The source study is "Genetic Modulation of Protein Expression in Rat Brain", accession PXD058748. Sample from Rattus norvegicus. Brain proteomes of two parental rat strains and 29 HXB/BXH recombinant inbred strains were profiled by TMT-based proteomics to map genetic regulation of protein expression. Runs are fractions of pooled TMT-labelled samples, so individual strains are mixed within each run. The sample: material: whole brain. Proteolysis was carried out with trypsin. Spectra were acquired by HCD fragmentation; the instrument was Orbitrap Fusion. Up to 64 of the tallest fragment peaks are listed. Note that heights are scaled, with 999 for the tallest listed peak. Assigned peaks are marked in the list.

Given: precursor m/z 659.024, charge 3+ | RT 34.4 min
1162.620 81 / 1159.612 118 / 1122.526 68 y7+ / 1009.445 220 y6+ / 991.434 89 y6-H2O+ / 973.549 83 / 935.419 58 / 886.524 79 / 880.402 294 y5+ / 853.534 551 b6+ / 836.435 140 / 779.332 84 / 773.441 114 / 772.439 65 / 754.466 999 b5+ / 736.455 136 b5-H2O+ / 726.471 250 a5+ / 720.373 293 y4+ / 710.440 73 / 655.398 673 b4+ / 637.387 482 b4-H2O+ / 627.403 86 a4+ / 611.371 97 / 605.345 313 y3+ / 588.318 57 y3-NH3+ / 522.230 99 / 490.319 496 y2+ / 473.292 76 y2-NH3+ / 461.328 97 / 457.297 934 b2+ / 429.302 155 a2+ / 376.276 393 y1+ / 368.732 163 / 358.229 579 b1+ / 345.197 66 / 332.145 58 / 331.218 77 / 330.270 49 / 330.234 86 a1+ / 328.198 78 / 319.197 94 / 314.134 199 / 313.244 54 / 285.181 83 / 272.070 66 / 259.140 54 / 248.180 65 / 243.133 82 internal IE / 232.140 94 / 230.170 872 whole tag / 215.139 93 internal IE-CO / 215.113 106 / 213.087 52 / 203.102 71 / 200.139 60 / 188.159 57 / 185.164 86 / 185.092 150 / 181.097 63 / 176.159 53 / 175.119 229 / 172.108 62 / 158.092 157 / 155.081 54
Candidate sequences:
1. [+229.1629]-QVPTVVIEC[+57.0215]DDNK[+229.1629]: near certain, 99%
PTMs: a TMT 6/10/11-plex tag on the N-terminus, carbamidomethylation on C9 and a TMT 6/10/11-plex tag on K13; Monoisotopic mass: 1974.0498 Da; Share of listed intensity explained: 70%; Backbone bonds with an ion: 11 of 12; Protein match: Phosphatase and actin regulator 1 (Phactr1, P62024); Position in protein: 364-376; Precursor neutral mass: 1974.050 Da; Residues the ladder does not order: P3-T4